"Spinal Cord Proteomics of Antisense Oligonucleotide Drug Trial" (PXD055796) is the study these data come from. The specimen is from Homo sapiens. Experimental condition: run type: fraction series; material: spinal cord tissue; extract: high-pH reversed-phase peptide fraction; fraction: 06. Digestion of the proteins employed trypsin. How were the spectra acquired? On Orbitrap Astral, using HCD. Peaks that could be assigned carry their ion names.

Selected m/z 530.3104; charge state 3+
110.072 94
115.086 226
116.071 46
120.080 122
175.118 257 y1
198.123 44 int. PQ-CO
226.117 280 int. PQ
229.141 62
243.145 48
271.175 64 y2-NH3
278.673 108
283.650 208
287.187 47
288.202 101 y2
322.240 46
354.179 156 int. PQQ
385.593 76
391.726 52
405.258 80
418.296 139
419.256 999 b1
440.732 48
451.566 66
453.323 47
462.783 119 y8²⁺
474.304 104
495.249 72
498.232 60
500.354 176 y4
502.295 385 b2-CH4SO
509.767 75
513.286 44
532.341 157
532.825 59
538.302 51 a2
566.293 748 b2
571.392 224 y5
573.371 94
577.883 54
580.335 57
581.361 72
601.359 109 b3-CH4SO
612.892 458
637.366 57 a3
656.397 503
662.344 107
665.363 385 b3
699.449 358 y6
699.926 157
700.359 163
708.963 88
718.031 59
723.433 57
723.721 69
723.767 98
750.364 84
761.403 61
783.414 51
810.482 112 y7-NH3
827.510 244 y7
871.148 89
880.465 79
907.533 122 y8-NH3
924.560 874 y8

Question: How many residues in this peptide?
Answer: Number of residues: 11.

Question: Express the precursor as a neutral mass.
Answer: Mass (neutral) 1587.909 Da, computed as (m/z − 1.00728) × 3.

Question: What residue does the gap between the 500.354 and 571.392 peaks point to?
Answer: The separation is 71.038, consistent with alanine (A) at residue mass 71.037.

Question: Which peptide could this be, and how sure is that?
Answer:
1. [TMTpro]-NM[Oxidation]VPQQALVIR: 99%

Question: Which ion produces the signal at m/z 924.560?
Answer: m/z 924.560 is assigned as y8, that is, the last 8 residues (PQQALVIR), charge 1+.

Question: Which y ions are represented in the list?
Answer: y1, y2, y4, y5, y6, y7 and y8.